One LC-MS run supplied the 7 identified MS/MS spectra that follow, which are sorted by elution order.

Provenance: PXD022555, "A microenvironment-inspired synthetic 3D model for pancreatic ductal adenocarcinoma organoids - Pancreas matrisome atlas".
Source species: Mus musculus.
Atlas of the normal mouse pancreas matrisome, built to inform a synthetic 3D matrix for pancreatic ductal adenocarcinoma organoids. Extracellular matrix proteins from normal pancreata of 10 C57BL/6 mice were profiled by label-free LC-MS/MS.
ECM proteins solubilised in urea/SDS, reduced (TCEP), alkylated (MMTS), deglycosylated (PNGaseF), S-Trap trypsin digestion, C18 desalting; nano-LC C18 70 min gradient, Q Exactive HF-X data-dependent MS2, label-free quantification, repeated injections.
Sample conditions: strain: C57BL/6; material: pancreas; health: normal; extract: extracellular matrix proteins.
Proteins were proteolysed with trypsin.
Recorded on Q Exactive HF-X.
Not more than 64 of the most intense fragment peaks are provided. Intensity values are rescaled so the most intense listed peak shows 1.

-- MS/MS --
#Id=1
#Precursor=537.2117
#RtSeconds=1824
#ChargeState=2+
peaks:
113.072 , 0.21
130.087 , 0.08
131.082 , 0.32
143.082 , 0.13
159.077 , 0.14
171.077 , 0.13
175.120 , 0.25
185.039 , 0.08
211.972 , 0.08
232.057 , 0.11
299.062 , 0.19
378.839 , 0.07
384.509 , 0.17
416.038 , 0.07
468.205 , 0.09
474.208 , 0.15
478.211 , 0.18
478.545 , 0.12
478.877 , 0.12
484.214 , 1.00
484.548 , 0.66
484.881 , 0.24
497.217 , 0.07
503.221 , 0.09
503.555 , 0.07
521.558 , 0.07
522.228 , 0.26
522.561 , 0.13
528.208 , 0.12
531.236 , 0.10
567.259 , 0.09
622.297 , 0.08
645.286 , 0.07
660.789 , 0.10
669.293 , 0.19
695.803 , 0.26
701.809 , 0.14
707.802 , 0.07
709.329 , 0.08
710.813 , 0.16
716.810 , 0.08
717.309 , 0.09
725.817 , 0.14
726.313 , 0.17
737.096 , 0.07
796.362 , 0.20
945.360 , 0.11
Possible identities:
  QC(+45.99)SSSSWSR | 90%
Mass error: +2.1 ppm
Order not shown by the fragments: S5-S8
Peak labels:
- y1, 175.12
- y7, 796.36
- p-H2O²⁺, 528.21
- y8, 945.36
- y5, 622.30
- y6, 709.33

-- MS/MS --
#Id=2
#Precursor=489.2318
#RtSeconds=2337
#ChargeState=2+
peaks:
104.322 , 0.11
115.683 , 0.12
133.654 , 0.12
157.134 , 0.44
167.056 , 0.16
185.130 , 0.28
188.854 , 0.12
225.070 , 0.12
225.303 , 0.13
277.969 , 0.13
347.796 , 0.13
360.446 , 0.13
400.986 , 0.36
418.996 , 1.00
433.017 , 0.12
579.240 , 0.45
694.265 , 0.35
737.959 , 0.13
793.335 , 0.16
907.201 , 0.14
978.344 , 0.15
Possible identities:
  ALVDGPC(+45.99)TR | 90%
Mass error: +2.1 ppm
Order not shown by the fragments: A1-L2, G5-R9
Peak labels:
- y5, 579.24
- a2, 157.13
- y6, 694.27
- b2, 185.13
- y7, 793.34

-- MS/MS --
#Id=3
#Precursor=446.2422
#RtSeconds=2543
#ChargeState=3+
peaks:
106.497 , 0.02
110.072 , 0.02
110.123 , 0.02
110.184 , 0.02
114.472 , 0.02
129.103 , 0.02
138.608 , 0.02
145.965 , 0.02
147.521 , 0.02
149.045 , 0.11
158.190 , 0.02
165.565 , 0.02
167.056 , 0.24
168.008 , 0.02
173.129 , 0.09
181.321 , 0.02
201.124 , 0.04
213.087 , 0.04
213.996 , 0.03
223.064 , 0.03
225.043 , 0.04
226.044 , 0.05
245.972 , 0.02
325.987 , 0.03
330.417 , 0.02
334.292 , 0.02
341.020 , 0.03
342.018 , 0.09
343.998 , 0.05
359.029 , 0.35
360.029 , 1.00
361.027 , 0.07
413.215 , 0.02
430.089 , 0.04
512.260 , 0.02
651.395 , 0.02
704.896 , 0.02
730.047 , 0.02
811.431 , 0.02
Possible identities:
  SLLPDVEGLHEK | 90%
Mass error: +1.0 ppm
Order not shown by the fragments: S1-L2, P4-G8, H10-K12
Peak labels:
- a2, 173.13
- b2, 201.12
- y1-H2O, 129.10
- imm H, 110.07
- y9²⁺, 512.26
- y3, 413.22
- b8, 811.43

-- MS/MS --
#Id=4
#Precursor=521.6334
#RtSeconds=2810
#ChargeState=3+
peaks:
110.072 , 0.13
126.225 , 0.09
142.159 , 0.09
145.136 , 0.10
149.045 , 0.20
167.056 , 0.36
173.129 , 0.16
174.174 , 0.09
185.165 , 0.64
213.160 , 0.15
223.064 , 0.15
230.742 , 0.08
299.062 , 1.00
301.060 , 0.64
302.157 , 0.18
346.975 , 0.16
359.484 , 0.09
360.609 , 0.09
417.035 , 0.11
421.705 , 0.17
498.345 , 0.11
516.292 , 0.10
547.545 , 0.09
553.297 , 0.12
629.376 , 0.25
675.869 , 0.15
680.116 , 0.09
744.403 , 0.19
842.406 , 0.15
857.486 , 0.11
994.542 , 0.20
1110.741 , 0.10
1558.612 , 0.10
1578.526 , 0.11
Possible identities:
  LVNLQHLDLLNNR as its M+1 isotope | 90%
Order not shown by the fragments: L1-V2, N3-Q5, L10-R13
Peak labels:
- a2, 185.17
- y5, 629.38
- y8, 994.54
- y6, 744.40
- b2, 213.16
- imm H, 110.07
- y9-NH3²⁺, 553.30
- y7, 857.49
- y4, 516.29

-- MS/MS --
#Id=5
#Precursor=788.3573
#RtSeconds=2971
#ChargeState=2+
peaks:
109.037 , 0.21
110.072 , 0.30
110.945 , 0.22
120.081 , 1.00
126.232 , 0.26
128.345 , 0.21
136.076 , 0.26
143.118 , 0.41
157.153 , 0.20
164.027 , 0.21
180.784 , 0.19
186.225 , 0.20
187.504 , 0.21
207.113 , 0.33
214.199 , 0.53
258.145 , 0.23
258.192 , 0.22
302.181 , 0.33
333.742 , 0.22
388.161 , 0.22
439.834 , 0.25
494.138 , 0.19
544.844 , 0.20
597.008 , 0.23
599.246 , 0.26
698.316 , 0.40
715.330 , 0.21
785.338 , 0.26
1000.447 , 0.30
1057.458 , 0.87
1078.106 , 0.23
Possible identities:
  GLSGGFGSQSVC(+45.99)GAFR | 90%
Mass error: +1.9 ppm
Order not shown by the fragments: G1-S3, G4-F6, S8-Q9, C12-R16
Peak labels:
- imm F, 120.08
- y10, 1057.46
- a2, 143.12
- y6, 698.32
- y9, 1000.45
- y7, 785.34
- y5, 599.25
- b3, 258.15

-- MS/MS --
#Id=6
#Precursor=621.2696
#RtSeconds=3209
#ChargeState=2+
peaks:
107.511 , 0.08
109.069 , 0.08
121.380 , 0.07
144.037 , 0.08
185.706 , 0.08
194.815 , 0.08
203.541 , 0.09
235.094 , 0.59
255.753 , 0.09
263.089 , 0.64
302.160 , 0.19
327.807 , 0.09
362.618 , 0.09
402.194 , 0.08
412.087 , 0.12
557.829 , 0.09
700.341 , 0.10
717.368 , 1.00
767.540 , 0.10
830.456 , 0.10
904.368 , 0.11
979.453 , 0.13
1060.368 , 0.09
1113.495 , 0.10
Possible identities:
  C(+45.99)LC(+45.99)LPGFSGPR | 90%
Mass error: +1.7 ppm
Order not shown by the fragments: C1-L2, P5-R11
Peak labels:
- y7, 717.37
- b2, 263.09
- a2, 235.09
- y9, 979.45
- b3, 412.09
- y7-NH3, 700.34
- y8, 830.46

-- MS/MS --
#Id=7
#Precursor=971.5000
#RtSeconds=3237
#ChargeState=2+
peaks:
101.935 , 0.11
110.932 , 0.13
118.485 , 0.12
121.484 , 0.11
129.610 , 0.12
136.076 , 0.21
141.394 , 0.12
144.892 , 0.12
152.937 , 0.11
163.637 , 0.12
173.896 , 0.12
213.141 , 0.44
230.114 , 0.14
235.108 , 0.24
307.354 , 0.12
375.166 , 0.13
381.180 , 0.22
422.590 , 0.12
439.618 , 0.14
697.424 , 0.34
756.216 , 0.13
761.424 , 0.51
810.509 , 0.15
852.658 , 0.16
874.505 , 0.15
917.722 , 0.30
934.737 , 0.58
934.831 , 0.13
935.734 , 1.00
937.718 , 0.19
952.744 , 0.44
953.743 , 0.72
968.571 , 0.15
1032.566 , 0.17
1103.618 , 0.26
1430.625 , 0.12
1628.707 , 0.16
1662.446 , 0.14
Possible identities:
  YAIC(+45.99)SALAASALPALVM(+15.99)SK | 90%
Mass error: +4.2 ppm
Order not shown by the fragments: Y1-A2, I3-A8, S10-A11, P13-V16, M17-K19
Peak labels:
- y7, 761.42
- y7-CH4SO, 697.42
- y11, 1103.62
- b2, 235.11
- y3, 381.18
- imm Y, 136.08
- y10, 1032.57
- y8-CH4SO, 810.51
- y8, 874.51
- y10-CH4SO, 968.57
- int AAS, 230.11